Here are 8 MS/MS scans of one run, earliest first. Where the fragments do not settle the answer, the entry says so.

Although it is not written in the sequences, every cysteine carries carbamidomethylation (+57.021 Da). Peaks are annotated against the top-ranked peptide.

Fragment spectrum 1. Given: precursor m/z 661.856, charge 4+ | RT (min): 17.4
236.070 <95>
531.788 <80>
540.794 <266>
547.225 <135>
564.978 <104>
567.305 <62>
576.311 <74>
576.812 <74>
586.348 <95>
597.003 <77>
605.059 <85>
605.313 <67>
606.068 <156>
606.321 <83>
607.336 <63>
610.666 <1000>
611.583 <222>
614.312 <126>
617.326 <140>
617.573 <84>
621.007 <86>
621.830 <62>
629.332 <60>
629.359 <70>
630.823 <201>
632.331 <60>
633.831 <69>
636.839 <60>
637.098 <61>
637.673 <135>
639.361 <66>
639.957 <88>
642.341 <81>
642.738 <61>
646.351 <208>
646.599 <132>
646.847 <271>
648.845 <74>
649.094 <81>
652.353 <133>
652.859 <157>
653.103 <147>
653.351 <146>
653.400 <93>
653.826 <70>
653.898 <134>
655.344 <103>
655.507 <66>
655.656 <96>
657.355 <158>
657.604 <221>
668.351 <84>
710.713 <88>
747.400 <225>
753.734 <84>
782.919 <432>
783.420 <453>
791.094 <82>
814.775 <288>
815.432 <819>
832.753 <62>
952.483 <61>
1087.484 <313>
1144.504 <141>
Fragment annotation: 747.400 is y13(2+), 782.919 is y14(2+), 564.978 is y15(3+), 610.666 is y16(3+), 710.713 is y19(3+), 791.094 is y21(3+), 814.775 is y22(3+), 815.432 is b8, 952.483 is b9, 540.794 is b10(2+), 576.311 is b11(2+), 607.336 is y5-NH3, 531.788 is b10-H2O(2+), 567.305 is b11-H2O(2+), 657.355 is prec-H2O(4+), 657.604 is prec-NH3(4+), 576.812 is b11(2+)+i, 783.420 is y14(2+)+i
Top candidate: TTAIQKGDHKAGEIQGQTRQHARL (very likely)
PTMs: none | Theoretical neutral mass: 2643.3953 Da

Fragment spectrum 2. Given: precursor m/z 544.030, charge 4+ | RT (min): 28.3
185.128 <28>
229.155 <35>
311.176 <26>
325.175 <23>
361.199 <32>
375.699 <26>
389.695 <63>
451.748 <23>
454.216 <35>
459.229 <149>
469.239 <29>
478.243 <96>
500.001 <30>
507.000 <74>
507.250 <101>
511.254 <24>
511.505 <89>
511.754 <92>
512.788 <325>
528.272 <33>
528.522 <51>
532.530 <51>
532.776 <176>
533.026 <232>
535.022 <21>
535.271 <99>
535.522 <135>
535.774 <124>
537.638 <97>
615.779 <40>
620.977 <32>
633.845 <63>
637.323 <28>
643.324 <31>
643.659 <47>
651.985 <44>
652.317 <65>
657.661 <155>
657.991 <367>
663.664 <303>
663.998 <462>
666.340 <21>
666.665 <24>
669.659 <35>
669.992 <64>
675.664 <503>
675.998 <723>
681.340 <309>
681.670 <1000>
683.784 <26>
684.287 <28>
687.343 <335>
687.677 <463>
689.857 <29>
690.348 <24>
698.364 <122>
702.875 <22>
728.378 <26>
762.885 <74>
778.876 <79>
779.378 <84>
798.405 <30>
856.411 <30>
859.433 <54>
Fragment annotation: 633.845 is y12(2+), 698.364 is y13(2+), 762.885 is y14(2+), 798.405 is y15(2+), 620.977 is y17(3+), 663.664 is y18(3+), 687.343 is y19(3+), 185.128 is b2, 325.175 is b6(2+), 389.695 is b7(2+), 454.216 is b8(2+), 615.779 is b11(2+), 778.876 is b14(2+), 643.324 is b18(3+), 681.340 is b19(3+), 689.857 is y13-NH3(2+), 643.659 is b18(3+)+i, 663.998 is y18(3+)+i, 687.677 is y19(3+)+i, 779.378 is b14(2+)+i
Top candidate: IAQHQAEEGEHINVKTAANL (near certain)
PTMs: none | Theoretical neutral mass: 2172.0923 Da | Protein match: Proteasome subunit beta (CHLRE_06g279000v5, A0A2K3DPH8)

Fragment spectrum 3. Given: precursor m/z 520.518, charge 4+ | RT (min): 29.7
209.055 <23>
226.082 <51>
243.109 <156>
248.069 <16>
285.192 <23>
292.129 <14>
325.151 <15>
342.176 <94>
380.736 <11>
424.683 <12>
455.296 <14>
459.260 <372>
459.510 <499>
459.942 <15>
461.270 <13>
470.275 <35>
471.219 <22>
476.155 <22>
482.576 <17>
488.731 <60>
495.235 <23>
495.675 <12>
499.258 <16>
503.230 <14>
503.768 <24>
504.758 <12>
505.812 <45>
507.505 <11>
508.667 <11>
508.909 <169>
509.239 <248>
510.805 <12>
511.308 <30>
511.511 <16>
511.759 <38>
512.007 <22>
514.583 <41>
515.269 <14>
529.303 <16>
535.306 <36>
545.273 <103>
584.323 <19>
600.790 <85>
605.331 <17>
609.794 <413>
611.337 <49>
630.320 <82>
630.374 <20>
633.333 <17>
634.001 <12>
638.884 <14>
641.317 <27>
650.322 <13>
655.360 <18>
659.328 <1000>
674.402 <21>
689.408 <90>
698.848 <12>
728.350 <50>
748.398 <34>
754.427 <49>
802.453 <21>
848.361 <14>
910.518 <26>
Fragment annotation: 638.884 is y10(2+), 689.408 is y11(2+), 459.942 is y11(3+), 802.453 is y13(2+), 535.306 is y13(3+), 611.337 is y15(3+), 248.069 is b2, 476.155 is b4, 633.333 is b16(3+), 630.374 is y10-NH3(2+), 698.848 is b12-NH3(2+)
Top candidate: SCNNPETQIKIKKENIY (very likely)
PTMs: only the fixed ones | Theoretical neutral mass: 2078.0466 Da | Protein match: eIF5Bbm (EIF5Bbp, D5LAU2)

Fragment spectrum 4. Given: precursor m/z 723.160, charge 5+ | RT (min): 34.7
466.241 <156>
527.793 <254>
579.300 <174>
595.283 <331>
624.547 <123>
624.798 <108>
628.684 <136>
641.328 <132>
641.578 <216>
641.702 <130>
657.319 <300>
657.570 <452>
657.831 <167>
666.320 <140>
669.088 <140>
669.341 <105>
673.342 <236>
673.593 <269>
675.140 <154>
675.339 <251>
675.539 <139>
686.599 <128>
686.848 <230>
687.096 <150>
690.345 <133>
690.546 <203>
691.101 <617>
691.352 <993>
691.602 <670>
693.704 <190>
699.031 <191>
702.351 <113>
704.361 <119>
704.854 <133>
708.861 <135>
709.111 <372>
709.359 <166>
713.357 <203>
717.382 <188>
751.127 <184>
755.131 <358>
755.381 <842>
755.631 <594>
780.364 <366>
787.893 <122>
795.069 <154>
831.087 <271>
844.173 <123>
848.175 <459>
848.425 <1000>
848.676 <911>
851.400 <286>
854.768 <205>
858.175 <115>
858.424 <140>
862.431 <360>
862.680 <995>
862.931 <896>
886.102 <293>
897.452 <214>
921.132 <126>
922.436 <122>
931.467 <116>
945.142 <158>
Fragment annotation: 466.241 is y4, 595.283 is y5, 666.320 is y6, 780.364 is y7, 851.400 is y8, 922.436 is y9, 699.031 is b20(3+), 831.087 is b25(3+), 854.768 is b26(3+), 897.452 is b27(3+), 921.132 is b28(3+)
Top candidate: QAQRAAQQDVGGVDRRASTVPGNGAAQAANAESRGF (very likely)
PTMs: none | Theoretical neutral mass: 3610.7697 Da | Protein match: SH2 domain-containing protein (CHLRE_12g489150v5, A0A2K3D274)

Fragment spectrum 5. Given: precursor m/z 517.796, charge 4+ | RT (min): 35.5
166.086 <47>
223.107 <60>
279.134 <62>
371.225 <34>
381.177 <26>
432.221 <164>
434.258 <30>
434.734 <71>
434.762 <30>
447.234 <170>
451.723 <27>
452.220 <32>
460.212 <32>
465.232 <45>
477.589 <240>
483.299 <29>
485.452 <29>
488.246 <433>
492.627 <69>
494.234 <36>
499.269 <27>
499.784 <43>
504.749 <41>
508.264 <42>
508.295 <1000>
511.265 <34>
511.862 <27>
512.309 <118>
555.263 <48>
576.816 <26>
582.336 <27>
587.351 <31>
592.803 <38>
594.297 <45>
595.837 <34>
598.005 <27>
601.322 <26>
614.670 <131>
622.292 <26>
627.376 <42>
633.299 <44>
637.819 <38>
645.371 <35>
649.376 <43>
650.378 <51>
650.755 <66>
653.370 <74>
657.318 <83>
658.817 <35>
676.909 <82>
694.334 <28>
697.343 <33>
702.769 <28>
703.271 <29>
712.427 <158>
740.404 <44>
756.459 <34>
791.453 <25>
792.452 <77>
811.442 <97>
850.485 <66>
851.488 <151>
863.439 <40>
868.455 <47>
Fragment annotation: 166.086 is y1, 494.234 is y4, 622.292 is y5, 614.670 is y15(3+)
Top candidate: LISRHKELKEVLQDGRF (toss-up)

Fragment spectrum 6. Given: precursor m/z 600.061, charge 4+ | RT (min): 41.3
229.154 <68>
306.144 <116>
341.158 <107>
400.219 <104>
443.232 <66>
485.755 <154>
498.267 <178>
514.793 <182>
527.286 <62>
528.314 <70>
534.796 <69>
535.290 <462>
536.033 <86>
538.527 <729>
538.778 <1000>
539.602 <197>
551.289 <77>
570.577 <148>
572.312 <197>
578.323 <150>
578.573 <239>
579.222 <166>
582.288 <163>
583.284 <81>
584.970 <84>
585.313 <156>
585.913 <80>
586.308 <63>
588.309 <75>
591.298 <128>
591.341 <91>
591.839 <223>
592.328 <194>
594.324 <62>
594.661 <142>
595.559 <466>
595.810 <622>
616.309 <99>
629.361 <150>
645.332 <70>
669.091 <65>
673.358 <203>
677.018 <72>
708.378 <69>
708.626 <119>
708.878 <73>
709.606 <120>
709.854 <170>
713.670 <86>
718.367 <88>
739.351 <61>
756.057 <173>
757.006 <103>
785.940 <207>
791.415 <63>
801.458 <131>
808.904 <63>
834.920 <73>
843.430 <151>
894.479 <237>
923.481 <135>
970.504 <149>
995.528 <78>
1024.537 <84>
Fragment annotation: 588.309 is y8, 645.332 is y9, 572.312 is y15(2+), 843.430 is y19(2+), 551.289 is b15(3+), 584.970 is b16(3+), 834.920 is y19-NH3(2+), 595.559 is prec-H2O(4+), 595.810 is prec-NH3(4+)
Top candidate: NAQLERERQEALAAATGGGAAAGGK (toss-up)

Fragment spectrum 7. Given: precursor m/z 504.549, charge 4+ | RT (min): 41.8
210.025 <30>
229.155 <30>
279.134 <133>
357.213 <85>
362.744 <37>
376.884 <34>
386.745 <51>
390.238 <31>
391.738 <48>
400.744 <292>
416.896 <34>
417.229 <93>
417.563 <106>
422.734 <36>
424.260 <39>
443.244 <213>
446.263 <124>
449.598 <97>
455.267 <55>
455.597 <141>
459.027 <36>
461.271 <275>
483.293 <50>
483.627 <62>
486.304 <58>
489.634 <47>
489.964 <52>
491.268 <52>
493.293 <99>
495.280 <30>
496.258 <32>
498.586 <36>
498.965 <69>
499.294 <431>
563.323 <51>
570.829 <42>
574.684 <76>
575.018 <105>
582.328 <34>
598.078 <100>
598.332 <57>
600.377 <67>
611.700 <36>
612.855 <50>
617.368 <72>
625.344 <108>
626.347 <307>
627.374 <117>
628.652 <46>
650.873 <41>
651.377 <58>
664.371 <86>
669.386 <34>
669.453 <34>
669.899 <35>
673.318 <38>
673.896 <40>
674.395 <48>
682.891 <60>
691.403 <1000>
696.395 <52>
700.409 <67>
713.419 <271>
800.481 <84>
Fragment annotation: 617.368 is y10(2+), 391.738 is b7(2+), 563.323 is b10(2+), 612.855 is b11(2+), 669.386 is b12(2+), 574.684 is b15(3+), 575.018 is b15(3+)+i
Top candidate: VLERGARLTEVLKQKQF (very likely)
PTMs: none | Theoretical neutral mass: 2014.1687 Da | Protein match: ATP synthase subunit alpha (atpA, Q96550)

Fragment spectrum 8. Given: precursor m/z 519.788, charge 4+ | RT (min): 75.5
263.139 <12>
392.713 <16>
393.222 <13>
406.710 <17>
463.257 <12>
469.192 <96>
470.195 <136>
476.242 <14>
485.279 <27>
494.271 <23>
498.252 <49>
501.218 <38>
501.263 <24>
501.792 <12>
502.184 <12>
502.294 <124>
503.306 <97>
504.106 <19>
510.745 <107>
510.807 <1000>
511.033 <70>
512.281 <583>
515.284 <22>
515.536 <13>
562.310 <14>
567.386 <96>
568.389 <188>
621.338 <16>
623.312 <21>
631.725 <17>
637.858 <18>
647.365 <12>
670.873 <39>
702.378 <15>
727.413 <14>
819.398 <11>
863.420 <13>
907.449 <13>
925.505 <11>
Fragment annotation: 393.222 is y3, 494.271 is y4, 623.312 is y5, 392.713 is b8(2+), 621.338 is b12(2+), 670.873 is b13(2+), 727.413 is b14(2+), 485.279 is b14(3+), 637.858 is y11-H2O(2+), 702.378 is y12-H2O(2+), 515.284 is prec-H2O(4+), 515.536 is prec-NH3(4+)
Top candidate: VGKDALAETDKIVLETARF (very likely)
PTMs: none | Theoretical neutral mass: 2075.1263 Da | Protein match: H(+)-transporting two-sector ATPase (CHLRE_10g461050v5, A8I164)

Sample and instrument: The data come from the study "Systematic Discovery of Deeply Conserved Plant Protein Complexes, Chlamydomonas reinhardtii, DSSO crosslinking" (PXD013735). Species: Chlamydomonas reinhardtii. Co-fractionation and crosslinking mass spectrometry to discover conserved protein complexes in Chlamydomonas reinhardtii. A native cell extract was separated by size exclusion chromatography. Each fraction was crosslinked with DSSO and digested with trypsin or chymotrypsin, and each digest was run twice. Experimental condition: run type: fraction series; strain: UTEX 90; material: whole-cell native extract; treatment: DSSO crosslinking (0.5 mM, 1 hour); extract: size exclusion chromatography fraction of native extract; fraction: SEC fraction 16. Digestion of the proteins employed chymotrypsin. The fragmentation method was CID, and the measurements were made on Orbitrap Fusion Lumos.